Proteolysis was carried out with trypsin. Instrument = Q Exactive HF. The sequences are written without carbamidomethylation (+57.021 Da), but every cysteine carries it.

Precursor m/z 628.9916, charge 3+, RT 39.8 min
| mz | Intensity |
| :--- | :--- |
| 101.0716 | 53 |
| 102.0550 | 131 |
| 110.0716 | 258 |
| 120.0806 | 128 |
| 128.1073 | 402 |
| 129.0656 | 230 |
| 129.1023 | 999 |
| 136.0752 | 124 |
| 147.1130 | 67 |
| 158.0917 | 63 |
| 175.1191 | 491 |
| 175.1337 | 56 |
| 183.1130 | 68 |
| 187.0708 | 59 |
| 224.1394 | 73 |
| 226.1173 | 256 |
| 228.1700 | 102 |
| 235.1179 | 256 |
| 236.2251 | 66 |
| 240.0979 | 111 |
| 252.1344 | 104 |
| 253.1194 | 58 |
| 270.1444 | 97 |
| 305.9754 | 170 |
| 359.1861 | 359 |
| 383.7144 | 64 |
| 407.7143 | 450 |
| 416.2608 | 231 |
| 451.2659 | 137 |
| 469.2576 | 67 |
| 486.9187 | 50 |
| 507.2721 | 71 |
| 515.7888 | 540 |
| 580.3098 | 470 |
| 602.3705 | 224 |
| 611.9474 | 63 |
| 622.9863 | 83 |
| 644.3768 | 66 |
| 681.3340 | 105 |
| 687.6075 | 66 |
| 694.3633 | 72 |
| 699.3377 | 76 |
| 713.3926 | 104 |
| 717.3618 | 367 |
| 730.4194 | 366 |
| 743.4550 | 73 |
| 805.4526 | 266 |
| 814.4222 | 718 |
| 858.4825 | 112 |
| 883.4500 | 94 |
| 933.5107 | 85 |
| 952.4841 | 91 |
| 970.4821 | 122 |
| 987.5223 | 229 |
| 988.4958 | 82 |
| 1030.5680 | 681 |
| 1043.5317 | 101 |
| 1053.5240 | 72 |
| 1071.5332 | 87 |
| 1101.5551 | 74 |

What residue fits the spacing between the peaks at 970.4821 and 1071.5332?
The residue mass of threonine (T) is 101.0477, which matches the gap of 101.0511.

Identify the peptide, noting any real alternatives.
EQGLRDIASTPHELYR
ID confidence: 99%

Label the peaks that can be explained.
101.07 (immonium Q), 102.06 (a1), 110.07 (immonium H), 136.08 (immonium Y), 158.09 (y1-NH3), 175.12 (y1), 240.10 (b2-H2O), 359.19 (y5²⁺), 407.71 (y6²⁺), 451.27 (y3), 580.31 (y4), 622.99 (p-H2O³⁺), 681.33 (b6-H2O), 699.34 (b6), 717.36 (y5), 814.42 (y6), 883.45 (b8), 952.48 (b9-H2O), 970.48 (b9), 1053.52 (b10-H2O), 1071.53 (b10)